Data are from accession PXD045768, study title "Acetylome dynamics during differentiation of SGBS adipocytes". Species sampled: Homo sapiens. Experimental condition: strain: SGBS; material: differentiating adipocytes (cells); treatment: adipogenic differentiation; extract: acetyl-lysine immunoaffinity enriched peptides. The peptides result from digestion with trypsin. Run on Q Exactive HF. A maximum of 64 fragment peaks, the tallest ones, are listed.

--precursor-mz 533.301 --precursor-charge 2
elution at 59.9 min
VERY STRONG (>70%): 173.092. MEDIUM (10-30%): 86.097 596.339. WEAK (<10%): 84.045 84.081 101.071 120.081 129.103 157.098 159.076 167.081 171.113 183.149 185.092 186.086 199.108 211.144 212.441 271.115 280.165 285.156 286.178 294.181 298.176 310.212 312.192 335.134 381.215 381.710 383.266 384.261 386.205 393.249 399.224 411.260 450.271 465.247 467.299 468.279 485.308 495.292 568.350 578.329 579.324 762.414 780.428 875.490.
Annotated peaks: y2 +PG (173.092), y3 +I (286.178), b2 +TP (199.108), b3 +I (312.192), b4 +V (411.260), b5 +G (468.279), b6 +Q (596.339), b8 +PS (780.428), b3-H2O (294.181), b4-H2O (393.249), b5-H2O (450.271), b6-H2O (578.329), b8-H2O (762.414), b9-H2O (875.490), a2 (171.113), a4 (383.266), internal VG-CO (129.103), internal VG (157.098), internal PS-H2O (167.081), internal PI-CO (183.149), internal PS (185.092), internal GQ (186.086), internal PI (211.144), internal PSI-H2O (280.165), internal VGQ (285.156), internal PSI (298.176), internal PIV (310.212), internal PIVGQ (495.292), Imm-Q-NH3 (84.045), Imm-L/I (86.097), Imm-Q (101.071)
Shortlist:
1) TPIVGQPSIPG: confident
Modifications: none; Intensity explained: 86%; Backbone bonds with an ion: 7 of 10; From protein: Alpha-2-HS-glycoprotein (AHSG, P12763); Neutral mass: 1064.587 Da